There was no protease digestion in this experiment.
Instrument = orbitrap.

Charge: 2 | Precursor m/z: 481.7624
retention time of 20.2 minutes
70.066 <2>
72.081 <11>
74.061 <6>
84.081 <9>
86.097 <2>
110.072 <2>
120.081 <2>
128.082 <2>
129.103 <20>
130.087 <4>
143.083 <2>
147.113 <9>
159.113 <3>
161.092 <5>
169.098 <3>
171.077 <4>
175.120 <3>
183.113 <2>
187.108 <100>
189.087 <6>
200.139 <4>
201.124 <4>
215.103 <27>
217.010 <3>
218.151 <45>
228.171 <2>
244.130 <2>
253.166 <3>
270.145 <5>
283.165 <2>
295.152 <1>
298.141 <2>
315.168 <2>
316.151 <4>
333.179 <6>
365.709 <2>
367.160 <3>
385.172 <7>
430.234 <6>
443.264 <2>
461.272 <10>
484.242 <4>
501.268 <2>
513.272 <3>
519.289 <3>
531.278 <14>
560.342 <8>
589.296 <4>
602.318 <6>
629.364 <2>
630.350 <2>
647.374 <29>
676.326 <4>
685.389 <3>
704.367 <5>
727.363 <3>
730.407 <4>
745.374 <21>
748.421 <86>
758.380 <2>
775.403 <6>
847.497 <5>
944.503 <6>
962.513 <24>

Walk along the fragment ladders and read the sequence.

The precursor sits at m/z 481.7624 with charge 2+, so the neutral mass is 961.510 Da.

Here is the y series, read from the C-terminus and starting from water plus a proton (19.018):
y1 147.113: +128.095 = K
y2 218.151: +71.038 = A
y3 333.179: +115.028 = D
y4 461.272: +128.093 = K
y5 560.342: +99.070 = V
y6 647.374: +87.032 = S
y7 748.421: +101.047 = T
y8 847.497: +99.076 = V
Interval from the last y ion to the full peptide (MH+): 115.02 = D

b ladder, starting at 1.007 for a proton, read from the N-terminus:
b2 215.103: +214.096 = maybe D + V; order not shown
b3 316.151: +101.048 = T
b ion 630.350: +314.199 = an unassigned stretch
b ion 745.374: +115.024 = D
Step from the last b ion to MH+ less water: 199.13 = maybe A + K; order not shown

matched_peptide = DVTSVKDAK; calculated_mass = 961.508 Da.

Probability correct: 99%
Annotated peaks:
y(1)	147.113
y(2)	218.151
y(3)	333.179
y(4)	461.272
y(5)	560.342
y(6)	647.374
y(7)	748.421
y(8)	847.497
b(2)	215.103
b(3)	316.151
b(6)	630.350
b(7)	745.374
y(1)-H2O	129.103
y(1)-NH3	130.087
y(2)-H2O	200.139
y(2)-NH3	201.124
y(3)-H2O	315.168
y(4)-H2O	443.264
y(6)-H2O	629.364
y(7)-H2O	730.407
y(7)-H2O^2	365.709
b(3)-H2O	298.141
b(4)-H2O	385.172
b(5)-H2O	484.242
b(7)-H2O	727.363
a(2)	187.108
precursor	962.513
int(TS-CO)	161.092
int(TS-H2O)	171.077
int(TS)	189.087
int(VK)	228.171
int(KD)	244.130
int(SVKD)	430.234
immonium V	72.081
immonium T	74.061
immonium K-NH3	84.081